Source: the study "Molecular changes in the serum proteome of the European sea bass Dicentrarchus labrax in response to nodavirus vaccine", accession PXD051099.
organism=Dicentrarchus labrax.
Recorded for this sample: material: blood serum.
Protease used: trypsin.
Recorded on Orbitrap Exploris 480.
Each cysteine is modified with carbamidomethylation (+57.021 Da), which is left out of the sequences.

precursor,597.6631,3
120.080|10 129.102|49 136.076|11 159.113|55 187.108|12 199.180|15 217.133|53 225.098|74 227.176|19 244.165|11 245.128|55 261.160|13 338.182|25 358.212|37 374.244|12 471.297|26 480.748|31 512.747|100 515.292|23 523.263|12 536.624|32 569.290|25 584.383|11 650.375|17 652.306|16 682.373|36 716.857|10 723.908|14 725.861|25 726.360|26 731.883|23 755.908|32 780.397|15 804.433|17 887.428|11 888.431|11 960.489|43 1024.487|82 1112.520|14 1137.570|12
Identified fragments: 129.102: y1-18 | 244.165: y2 | 731.883: y13^2+
Suggested sequence: VTKPQGENTDVLHKPK
Conf.: 60%
Measured neutral mass: 1789.967 Da